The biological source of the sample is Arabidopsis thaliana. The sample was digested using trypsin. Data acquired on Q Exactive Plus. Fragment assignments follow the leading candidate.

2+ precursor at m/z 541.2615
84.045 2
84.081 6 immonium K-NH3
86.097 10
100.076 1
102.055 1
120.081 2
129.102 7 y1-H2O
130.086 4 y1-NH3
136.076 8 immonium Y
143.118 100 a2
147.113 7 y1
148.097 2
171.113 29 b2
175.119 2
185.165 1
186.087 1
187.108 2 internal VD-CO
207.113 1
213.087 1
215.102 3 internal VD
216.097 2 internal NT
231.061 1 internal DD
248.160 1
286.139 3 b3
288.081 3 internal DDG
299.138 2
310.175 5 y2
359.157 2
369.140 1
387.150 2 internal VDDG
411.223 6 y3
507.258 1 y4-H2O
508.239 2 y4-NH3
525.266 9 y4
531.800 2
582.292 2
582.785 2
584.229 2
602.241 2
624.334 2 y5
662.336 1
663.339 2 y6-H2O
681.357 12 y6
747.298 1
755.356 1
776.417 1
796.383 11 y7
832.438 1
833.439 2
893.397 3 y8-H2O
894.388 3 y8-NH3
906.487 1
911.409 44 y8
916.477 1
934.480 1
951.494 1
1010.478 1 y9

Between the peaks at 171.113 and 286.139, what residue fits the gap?
The step is 115.026; aspartate (D) has residue mass 115.027 and matches it.

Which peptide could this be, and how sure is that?
AVDDGVNTYK
Posterior probability: 99%